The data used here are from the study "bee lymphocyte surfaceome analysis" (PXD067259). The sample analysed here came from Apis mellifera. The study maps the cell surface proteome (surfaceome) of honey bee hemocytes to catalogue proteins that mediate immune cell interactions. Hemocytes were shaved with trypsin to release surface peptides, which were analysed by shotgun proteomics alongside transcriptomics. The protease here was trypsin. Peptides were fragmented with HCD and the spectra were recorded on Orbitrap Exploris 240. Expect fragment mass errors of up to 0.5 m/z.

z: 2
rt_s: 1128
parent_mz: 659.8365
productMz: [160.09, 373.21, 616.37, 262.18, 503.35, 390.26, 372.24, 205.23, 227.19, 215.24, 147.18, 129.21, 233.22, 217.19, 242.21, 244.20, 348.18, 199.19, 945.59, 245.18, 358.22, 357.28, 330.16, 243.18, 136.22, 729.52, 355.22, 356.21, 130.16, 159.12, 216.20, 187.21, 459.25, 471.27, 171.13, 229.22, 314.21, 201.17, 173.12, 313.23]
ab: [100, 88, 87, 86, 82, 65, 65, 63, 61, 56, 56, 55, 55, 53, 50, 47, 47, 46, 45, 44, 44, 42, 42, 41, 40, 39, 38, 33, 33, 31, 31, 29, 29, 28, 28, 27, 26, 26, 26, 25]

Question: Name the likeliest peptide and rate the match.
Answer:
1. MTDNQILIQDK (confidence 0.99)

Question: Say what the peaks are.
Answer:
m/z 129.21: y1-H2O+
m/z 147.18: y1+
m/z 205.23: a2+
m/z 233.22: b2+
m/z 262.18: y2+
m/z 330.16: b3-H2O+
m/z 348.18: b3+
m/z 390.26: y3+
m/z 503.35: y4+
m/z 616.37: y5+
m/z 729.52: y6+